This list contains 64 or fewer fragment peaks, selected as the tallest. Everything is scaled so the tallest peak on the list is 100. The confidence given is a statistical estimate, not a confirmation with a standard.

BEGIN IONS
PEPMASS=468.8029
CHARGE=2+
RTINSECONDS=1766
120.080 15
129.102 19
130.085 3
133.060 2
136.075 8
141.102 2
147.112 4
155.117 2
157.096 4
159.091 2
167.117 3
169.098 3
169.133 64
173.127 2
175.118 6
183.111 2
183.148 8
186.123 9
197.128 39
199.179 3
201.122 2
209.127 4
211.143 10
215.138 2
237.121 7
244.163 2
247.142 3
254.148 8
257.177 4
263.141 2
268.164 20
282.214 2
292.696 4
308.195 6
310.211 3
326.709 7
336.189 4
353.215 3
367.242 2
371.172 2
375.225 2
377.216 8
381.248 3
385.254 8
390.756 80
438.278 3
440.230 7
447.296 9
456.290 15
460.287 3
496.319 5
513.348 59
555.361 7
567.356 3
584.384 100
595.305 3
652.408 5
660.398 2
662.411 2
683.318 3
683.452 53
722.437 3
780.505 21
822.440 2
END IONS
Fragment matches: y5+ at 584.384 | y7++ at 390.756 | PV-CO internal at 169.133 | y4+ at 513.348 | y6+ at 683.452 | PV internal at 197.128 | y7+ at 780.505 | PVA internal at 268.164 | a1+ at 129.102 | PL internal at 211.143 | b2+ at 254.148 | PL-CO internal at 183.148 | y4-NH3+ at 496.319 | y4++ at 257.177 | b1+ at 157.096 | y1+ at 147.112 | y5++ at 292.696 | VAPL internal at 381.248 | APLR internal at 438.278 | AP internal at 169.098 | b3+ at 353.215 | y1-NH3+ at 130.085 | parent-NH3++ at 460.287 | y5-NH3+ at 567.356 | PLR internal at 367.242 | AP-CO internal at 141.102
Putative peptide: [+43.0058]-LPVAPLRK (likely)
Neutral mass: 935.591 Da

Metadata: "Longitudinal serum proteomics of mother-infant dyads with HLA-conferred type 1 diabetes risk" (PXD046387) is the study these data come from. Organism(s): Homo sapiens. Serum proteomes were profiled longitudinally in mother-infant dyads with HLA-conferred type 1 diabetes susceptibility, where infants were weaned to extensively hydrolyzed or regular infant formula. Maternal samples were taken in pregnancy, at delivery and postpartum, and infant samples from cord blood onward, to study feeding effects, dyad correlations and perinatal and age-related changes. The sample: material: serum; clinical group: HLA-conferred type 1 diabetes risk; time: time of delivery. Protease for the digest: trypsin. How were the spectra acquired? On Q Exactive HF, using HCD.